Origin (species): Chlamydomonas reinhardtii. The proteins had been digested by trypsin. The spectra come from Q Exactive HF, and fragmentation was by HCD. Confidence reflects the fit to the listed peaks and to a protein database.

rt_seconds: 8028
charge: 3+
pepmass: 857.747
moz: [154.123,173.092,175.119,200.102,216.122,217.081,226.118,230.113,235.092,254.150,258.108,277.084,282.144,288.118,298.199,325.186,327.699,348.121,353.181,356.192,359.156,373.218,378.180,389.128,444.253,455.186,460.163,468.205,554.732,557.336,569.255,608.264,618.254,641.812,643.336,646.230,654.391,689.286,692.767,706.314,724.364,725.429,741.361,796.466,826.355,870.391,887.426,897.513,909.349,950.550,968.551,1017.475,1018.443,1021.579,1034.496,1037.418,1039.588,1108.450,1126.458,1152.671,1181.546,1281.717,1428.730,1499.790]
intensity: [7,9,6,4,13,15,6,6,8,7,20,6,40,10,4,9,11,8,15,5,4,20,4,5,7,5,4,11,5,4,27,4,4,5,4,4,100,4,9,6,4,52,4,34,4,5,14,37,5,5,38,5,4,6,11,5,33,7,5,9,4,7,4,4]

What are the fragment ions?
y1 (175.119), y3 (373.218), y4 (444.253), y5 (557.336), y6 (654.391), y6(2+) (327.699), y7 (725.429), y8 (796.466), y9 (897.513), y10 (968.551), y11 (1039.588), y12 (1152.671), y13 (1281.717), y15 (1499.790), y3-17 (356.192), y11-18 (1021.579), b3-17 (282.144), b4-17 (353.181), b5-17 (468.205), b6-17 (569.255), b12-17 (1126.458), internal AT (173.092), internal AQ (200.102), internal DT (217.081), internal AAD (258.108), internal M(+15.99)E (277.084), internal ADT (288.118), internal AM(+15.99)E (348.121), internal AADT (359.156), internal DTGD (389.128)

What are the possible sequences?
QVAADTGDDAQAM(+15.99)ELAATAAPLAPTR (0.99)

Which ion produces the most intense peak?
You are looking at y6 at m/z 654.391, which corresponds to the last 6 residues (PLAPTR), charge 1+.

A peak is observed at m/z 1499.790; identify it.
m/z 1499.790 corresponds to y15, i.e. the last 15 residues (AMELAATAAPLAPTR), charge 1+.

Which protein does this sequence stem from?
SAP domain-containing protein (CHLRE_15g635650v5, A0A0M5MUP5), residues 1989 to 2014.

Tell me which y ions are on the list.
y1, y3, y4, y5, y6, y7, y8, y9, y10, y11, y12, y13 and y15.